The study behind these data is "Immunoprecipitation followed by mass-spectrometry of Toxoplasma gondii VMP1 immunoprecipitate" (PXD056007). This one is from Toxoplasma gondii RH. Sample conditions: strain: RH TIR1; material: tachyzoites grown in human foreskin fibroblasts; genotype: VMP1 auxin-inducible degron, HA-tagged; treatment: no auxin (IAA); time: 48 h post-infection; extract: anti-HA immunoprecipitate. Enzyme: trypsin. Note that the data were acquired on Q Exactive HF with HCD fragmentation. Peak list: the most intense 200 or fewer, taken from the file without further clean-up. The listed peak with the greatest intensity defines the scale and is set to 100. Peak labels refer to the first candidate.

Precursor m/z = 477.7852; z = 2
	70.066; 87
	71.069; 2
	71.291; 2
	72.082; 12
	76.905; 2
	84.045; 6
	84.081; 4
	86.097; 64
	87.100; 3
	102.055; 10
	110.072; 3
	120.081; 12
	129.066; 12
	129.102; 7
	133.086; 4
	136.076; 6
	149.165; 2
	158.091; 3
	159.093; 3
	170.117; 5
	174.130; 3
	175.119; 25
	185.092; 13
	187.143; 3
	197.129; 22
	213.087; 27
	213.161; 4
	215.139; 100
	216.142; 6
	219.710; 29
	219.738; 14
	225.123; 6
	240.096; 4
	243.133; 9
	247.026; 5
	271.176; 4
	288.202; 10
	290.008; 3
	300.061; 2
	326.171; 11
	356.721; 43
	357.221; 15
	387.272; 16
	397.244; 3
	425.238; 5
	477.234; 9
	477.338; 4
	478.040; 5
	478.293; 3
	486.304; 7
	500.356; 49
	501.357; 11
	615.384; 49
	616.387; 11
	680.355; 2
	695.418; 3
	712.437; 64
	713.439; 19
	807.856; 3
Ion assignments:
| m/z | ion |
|---|---|
| 175.119 | y1 +R |
| 288.202 | y2 +L |
| 387.272 | y3 +V |
| 500.356 | y4 +L |
| 615.384 | y5 +D |
| 712.437 | y6 +P |
| 356.721 | y6 2+ |
| 243.133 | b2 +EI |
| 158.091 | y1-NH3 |
| 271.176 | y2-NH3 |
| 695.418 | y6-NH3 |
| 225.123 | b2-H2O |
| 102.055 | a1 |
| 215.139 | a2 |
| 185.092 | int. PD-CO |
| 213.087 | int. PD |
| 213.161 | int. LV |
| 326.171 | int. IPD |
| 425.238 | int. PDLV |
| 70.066 | imm(P) |
| 72.082 | imm(V) |
| 84.045 | imm(E-H2O) |
| 86.097 | imm(L/I) |
| 71.069 | imm(P) 13C |
| 87.100 | imm(L/I) 13C |
| 216.142 | a2 13C |
| 357.221 | y6 2+ 13C |
| 501.357 | y4 13C |
| 616.387 | y5 13C |
| 713.439 | y6 13C |
Putative peptide: EIPDLVLR
Match probability: 0.99
Calculated mass: 953.5546 Da
Precursor mass error: +1.3 ppm
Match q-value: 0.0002
Measured neutral mass: 953.556 Da